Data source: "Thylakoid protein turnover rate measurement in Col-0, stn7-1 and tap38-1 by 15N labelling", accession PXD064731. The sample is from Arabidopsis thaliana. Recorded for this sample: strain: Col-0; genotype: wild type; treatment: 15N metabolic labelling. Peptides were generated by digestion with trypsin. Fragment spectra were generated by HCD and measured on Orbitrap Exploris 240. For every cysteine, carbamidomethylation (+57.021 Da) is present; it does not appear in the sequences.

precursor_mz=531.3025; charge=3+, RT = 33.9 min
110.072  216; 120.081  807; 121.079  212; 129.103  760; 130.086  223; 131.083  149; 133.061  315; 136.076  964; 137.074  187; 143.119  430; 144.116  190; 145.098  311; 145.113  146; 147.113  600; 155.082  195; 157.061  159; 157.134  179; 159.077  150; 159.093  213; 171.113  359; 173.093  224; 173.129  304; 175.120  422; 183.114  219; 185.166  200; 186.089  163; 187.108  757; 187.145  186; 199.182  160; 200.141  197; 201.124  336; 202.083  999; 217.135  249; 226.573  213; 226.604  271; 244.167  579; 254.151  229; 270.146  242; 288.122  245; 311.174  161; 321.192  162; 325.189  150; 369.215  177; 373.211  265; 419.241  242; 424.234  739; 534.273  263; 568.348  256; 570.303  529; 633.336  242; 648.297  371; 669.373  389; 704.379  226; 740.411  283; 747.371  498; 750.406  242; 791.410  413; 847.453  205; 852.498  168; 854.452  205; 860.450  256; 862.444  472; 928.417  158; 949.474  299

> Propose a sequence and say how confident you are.
ANRLDVANAVNPLPK
Estimated probability: 0.99

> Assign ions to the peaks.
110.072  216 n/a; 120.081  807 n/a; 121.079  212 n/a; 129.103  760 y1-H2O; 130.086  223 y1-NH3; 131.083  149 n/a; 133.061  315 n/a; 136.076  964 n/a; 137.074  187 n/a; 143.119  430 n/a; 144.116  190 n/a; 145.098  311 n/a; 145.113  146 n/a; 147.113  600 y1; 155.082  195 n/a; 157.061  159 n/a; 157.134  179 n/a; 159.077  150 n/a; 159.093  213 n/a; 171.113  359 n/a; 173.093  224 n/a; 173.129  304 n/a; 175.120  422 n/a; 183.114  219 n/a; 185.166  200 n/a; 186.089  163 b2; 187.108  757 n/a; 187.145  186 n/a; 199.182  160 n/a; 200.141  197 n/a; 201.124  336 n/a; 202.083  999 n/a; 217.135  249 n/a; 226.573  213 n/a; 226.604  271 n/a; 244.167  579 y2; 254.151  229 n/a; 270.146  242 n/a; 288.122  245 n/a; 311.174  161 n/a; 321.192  162 n/a; 325.189  150 n/a; 369.215  177 n/a; 373.211  265 n/a; 419.241  242 n/a; 424.234  739 n/a; 534.273  263 n/a; 568.348  256 y5; 570.303  529 b5; 633.336  242 n/a; 648.297  371 n/a; 669.373  389 b6; 704.379  226 n/a; 740.411  283 b7; 747.371  498 n/a; 750.406  242 n/a; 791.410  413 n/a; 847.453  205 n/a; 852.498  168 y8; 854.452  205 b8; 860.450  256 n/a; 862.444  472 n/a; 928.417  158 n/a; 949.474  299 n/a